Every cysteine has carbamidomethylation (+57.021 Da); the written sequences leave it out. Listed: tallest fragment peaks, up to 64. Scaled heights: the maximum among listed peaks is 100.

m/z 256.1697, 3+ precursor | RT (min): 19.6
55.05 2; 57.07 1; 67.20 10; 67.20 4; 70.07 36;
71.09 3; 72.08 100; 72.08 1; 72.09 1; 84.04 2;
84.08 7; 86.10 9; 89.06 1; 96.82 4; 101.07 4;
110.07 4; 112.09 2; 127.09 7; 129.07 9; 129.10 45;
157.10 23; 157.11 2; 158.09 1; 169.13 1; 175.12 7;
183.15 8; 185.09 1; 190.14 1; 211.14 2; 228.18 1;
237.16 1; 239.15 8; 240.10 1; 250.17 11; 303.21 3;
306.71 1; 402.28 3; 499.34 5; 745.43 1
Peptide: GPLPVKR (98%)
PTMs: none | Formula: C35H63N11O8 | Theoretical neutral mass: 765.4861 Da | Cleavages seen: 6 of 6
Fragment annotation:
m/z 70.07: immonium P
m/z 72.08: immonium V
m/z 84.08: immonium K-NH3
m/z 86.10: immonium L/I
m/z 112.09: immonium R-NH3
m/z 127.09: a2
m/z 157.11: y1-H2O
m/z 158.09: y1-NH3
m/z 175.12: y1
m/z 183.15: int. PL-CO
m/z 211.14: int. PL
m/z 237.16: y6+++
m/z 250.17: y4++
m/z 303.21: y2
m/z 306.71: y5++
m/z 402.28: y3
m/z 499.34: y4

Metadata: The biological material was derived from Homo sapiens. Radical prostatectomy tissue in RNAlater, lysed in 6 M urea/DTT, reduced, alkylated, trypsin digested, HLB SPE desalted; nanoLC C18 reversed phase, Orbitrap positive-mode data-dependent HCD, label-free. The sample: material: prostate tissue; clinical group: benign prostatic hyperplasia. Proteins were subjected to digestion with trypsin. Acquired on Q Exactive with HCD.